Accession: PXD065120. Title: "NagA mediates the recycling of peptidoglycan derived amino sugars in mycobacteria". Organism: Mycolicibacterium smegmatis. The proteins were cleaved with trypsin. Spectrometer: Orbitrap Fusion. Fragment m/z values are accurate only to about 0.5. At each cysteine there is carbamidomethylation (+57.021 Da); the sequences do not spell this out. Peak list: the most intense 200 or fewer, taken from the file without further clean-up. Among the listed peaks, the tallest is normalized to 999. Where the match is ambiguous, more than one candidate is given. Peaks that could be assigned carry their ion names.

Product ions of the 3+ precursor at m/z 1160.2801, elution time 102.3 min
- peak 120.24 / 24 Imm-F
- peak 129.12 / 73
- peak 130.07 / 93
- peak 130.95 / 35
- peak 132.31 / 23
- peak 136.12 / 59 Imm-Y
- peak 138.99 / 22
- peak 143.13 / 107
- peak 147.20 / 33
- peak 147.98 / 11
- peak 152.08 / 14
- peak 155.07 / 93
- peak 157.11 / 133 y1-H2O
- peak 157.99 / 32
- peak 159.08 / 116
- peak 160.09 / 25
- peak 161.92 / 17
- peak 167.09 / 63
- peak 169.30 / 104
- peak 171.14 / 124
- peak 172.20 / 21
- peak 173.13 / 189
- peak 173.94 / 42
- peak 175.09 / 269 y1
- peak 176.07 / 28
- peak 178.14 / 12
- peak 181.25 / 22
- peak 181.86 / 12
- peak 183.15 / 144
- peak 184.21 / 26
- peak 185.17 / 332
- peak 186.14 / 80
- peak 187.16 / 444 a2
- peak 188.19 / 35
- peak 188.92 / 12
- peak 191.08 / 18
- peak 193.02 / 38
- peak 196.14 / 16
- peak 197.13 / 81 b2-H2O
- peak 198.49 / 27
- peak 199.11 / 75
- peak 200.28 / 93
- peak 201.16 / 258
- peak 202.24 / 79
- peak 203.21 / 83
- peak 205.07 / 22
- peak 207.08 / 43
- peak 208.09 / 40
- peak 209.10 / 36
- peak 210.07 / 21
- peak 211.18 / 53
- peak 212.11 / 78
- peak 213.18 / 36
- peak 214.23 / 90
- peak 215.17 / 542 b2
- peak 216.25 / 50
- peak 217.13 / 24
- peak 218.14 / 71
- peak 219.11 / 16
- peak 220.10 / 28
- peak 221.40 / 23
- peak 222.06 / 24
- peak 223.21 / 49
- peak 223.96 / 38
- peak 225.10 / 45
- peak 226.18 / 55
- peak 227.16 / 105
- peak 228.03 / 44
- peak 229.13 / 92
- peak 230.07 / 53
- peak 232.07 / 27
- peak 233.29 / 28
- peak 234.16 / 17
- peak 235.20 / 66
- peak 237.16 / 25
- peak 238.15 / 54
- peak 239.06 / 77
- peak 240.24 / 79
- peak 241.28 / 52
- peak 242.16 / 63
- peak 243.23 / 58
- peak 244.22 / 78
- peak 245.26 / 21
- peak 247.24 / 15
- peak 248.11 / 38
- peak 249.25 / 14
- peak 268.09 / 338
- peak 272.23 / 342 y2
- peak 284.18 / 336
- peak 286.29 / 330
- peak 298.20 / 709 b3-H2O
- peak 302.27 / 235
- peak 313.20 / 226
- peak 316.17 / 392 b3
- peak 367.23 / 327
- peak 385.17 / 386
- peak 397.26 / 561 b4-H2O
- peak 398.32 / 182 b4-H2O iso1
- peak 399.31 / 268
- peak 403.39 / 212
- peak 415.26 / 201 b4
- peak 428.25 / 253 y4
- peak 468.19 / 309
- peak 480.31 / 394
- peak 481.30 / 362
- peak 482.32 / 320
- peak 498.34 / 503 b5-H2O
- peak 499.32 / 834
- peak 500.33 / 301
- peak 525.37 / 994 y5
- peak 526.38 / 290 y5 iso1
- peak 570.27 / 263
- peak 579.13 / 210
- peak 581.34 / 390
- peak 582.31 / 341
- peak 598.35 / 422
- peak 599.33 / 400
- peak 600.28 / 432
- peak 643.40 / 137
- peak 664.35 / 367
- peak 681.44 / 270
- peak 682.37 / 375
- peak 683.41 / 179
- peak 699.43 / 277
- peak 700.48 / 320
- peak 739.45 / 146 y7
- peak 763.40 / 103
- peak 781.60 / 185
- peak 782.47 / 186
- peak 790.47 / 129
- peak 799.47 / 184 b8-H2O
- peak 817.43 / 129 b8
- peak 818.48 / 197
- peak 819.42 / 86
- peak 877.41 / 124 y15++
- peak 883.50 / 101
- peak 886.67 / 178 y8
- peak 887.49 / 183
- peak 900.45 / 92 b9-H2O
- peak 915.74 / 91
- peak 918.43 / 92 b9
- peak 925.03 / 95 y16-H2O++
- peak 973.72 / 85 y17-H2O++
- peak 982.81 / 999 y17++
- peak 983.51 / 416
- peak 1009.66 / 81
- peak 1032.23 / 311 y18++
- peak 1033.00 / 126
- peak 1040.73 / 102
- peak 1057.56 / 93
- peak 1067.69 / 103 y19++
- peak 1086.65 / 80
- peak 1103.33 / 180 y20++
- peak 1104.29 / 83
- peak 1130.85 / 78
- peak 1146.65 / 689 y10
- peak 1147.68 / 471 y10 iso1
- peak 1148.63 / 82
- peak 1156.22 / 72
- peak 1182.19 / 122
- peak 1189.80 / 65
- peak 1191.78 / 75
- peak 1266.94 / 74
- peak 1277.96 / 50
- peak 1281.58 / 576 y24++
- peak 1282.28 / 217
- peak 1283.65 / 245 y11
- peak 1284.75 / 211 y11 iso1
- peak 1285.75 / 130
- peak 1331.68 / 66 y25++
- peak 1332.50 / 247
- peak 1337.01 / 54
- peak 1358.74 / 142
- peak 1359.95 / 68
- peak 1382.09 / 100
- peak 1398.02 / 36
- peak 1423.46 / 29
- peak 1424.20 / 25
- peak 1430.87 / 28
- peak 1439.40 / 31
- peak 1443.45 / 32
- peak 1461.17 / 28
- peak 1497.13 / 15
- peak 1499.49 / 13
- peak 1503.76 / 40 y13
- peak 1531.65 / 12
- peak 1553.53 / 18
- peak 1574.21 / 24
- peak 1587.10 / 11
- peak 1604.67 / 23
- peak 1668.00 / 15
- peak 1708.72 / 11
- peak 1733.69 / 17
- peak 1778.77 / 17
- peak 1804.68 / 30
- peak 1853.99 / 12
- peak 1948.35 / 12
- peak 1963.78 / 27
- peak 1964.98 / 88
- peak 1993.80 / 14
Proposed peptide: TLTVTTTVTPSTAAAVPLSYGYHPYFTIPGVPR
Probability correct: 0.98
Alternative assignments: n/a
Modified residues: none
Precursor mass error: +0.0 ppm
Matched intensity: 37%
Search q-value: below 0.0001
Protein match: Aldose 1-epimerase subfamily protein (MSMEG_0717, A0QQD7)
Taxon: Mycolicibacterium smegmatis
Order not shown by the fragments: T1-L2, T5-V8, P10-A13, P17-L18, S19-Y20, G21-Y22, P24-Y25, T27-I28, G30-V31